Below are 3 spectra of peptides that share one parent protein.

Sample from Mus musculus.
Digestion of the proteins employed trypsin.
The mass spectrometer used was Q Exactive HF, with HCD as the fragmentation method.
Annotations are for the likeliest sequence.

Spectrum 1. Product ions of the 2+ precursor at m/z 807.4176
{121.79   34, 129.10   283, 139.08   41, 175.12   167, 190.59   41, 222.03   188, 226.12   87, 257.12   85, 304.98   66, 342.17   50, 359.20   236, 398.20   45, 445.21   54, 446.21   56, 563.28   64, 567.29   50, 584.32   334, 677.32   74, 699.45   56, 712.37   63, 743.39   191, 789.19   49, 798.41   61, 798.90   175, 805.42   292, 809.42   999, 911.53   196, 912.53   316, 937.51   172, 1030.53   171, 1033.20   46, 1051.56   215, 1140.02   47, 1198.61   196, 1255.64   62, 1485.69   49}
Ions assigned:
ion	m/z
y1	175.12
y3	359.20
y5	584.32
y6	712.37
y7	809.42
y8	937.51
y9	1051.56
y10	1198.61
b5	563.28
b6	677.32
b7	805.42
b9	1030.53
b11	1255.64
y3-17	342.17
y5-17	567.29
b4-18	398.20
prec-18^2+	798.41
prec-17^2+	798.90
int PQ	226.12
Rank 1: KGTEFNKPQPQPSR
Reliability: 99%

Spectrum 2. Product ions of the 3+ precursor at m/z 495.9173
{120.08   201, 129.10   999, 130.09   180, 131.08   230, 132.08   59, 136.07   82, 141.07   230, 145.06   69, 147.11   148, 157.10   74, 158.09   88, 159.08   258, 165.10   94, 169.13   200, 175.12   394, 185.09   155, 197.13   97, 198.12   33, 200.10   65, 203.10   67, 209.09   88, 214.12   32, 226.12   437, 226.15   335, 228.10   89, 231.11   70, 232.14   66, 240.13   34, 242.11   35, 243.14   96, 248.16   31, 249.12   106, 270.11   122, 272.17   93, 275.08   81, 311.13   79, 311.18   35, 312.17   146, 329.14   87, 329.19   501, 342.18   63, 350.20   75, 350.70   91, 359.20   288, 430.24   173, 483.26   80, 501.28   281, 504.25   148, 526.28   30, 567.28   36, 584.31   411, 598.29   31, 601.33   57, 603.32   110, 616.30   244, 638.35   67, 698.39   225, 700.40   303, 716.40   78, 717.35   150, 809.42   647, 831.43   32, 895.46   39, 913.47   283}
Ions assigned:
ion	m/z
y1	175.12
y3	359.20
y5	584.31
y7	809.42
y9^2+	526.28
b2	159.08
y1-17	158.09
y3-17	342.18
b2-18	141.07
b3-18	270.11
a2	131.08
immonium F	120.08
Rank 1: GTEFNKPQPQPSR
Reliability: 99%

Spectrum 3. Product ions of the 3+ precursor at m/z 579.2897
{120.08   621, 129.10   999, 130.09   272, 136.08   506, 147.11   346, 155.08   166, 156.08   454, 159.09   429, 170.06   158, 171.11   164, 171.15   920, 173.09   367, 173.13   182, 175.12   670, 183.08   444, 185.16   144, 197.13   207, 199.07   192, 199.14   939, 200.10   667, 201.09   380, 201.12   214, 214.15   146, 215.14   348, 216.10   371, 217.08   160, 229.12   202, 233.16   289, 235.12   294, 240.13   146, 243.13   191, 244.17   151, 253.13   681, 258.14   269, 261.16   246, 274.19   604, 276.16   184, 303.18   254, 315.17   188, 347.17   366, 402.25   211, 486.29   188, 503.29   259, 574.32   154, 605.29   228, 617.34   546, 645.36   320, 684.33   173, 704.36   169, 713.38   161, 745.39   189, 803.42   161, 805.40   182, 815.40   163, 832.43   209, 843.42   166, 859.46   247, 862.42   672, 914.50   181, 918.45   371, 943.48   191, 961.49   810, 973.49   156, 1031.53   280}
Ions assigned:
ion	m/z
y1	175.12
y2	303.18
y3	402.25
y4	503.29
y5	617.34
y6	745.39
y7	832.43
b2	200.10
b3	347.17
y7-17	815.40
b2-17	183.08
int NTV	315.17
immonium F	120.08
Rank 1: AQFLVESESQNTVQR
Reliability: 99%

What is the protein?
DNA excision repair protein ERCC-6-like (Ercc6l, Q8BHK9).

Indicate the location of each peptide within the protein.
AQFLVESESQNTVQR (707-721), KGTEFNKPQPQPSR (743-756), GTEFNKPQPQPSR (744-756).

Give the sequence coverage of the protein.
Coverage: 29 of 1240 residues, 2%.